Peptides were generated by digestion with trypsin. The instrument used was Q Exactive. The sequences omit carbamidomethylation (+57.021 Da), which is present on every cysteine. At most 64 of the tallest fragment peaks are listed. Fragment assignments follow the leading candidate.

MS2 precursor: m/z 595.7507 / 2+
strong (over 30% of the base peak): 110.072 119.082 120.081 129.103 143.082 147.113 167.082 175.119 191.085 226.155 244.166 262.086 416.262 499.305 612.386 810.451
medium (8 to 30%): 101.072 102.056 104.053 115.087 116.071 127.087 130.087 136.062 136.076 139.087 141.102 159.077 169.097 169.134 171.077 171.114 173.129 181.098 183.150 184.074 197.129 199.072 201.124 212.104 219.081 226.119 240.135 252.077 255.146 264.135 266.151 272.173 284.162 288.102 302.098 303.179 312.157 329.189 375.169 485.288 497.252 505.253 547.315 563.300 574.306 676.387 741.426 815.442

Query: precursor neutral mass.
1189.487 Da, the result of (m/z minus 1.00728) times 2.

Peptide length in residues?
It has 9 residues.

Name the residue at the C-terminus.
Arginine, written R.

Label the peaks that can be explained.
175.119 y1 +R, 303.179 y2 +Q, 416.262 y3 +L, 563.300 y4 +M(ox), 676.387 y5 +L, 219.081 b2 +SM, 499.305 y4-CH4SO, 612.386 y5-CH4SO, 741.426 y6-CH4SO, 288.102 b3-H3PO4, 191.085 a2, 101.072 Imm-Q, 102.056 Imm-E, 104.053 Imm-M

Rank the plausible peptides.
{"SMS(ph)ELM(ox)LQR": "very likely, 95%"}

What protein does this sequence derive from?
Protein phosphatase type 1 complex subunit Hex2/Reg1 (NCU09310, V5IQL7), residues 282 to 290.

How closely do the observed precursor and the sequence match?
The theoretical m/z is 595.7509, which gives an error of -0.3 ppm.

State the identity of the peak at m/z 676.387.
The peak at m/z 676.387 belongs to y5, i.e. the last 5 residues (LMLQR), charge 1+.